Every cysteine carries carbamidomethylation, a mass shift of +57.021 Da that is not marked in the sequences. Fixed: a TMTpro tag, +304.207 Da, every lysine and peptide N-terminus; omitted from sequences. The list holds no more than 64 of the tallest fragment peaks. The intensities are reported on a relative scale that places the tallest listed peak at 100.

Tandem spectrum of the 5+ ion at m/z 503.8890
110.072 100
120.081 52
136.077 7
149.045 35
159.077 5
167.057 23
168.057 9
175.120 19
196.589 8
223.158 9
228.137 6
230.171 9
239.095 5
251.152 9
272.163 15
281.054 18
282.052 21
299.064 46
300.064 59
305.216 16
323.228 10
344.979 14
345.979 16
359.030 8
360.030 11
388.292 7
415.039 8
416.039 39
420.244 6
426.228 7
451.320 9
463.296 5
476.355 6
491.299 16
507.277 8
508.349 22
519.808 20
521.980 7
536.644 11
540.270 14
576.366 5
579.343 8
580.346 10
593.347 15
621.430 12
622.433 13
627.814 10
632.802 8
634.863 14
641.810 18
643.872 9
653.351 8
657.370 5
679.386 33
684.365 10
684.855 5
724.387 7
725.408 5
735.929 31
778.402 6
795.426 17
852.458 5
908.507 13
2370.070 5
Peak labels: Imm-H = 110.072, Imm-F = 120.081, y1 = 175.120, internal LH-CO = 223.158, internal LN = 228.137, internal LH = 251.152, intact tag = 305.216, y3 = 426.228, b3++ = 491.299, b4++ = 519.808, b9+++ = 536.644, y4 = 540.270, b5++ = 593.347, b6-H2O++ = 634.863, b6++ = 643.872, y5 = 653.351, y12-NH3++ = 657.370, b7++ = 679.386, y6 = 724.387, b8++ = 735.929, y7-NH3 = 778.402, y7 = 795.426, y8 = 908.507
Match: KEDGFTALHLAALNNHR
Certainty: 0.99
Calculated mass: 2514.3952 Da | Cleavages seen: 13 of 16 | Observed mass: 2514.409 Da | Stretches of unproven order: K1-D3, N15-H16

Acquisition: The sample derives from Mus musculus. Sample conditions: material: medial prefrontal cortex. The digestion used trypsin. Spectra were acquired on Orbitrap Fusion Lumos.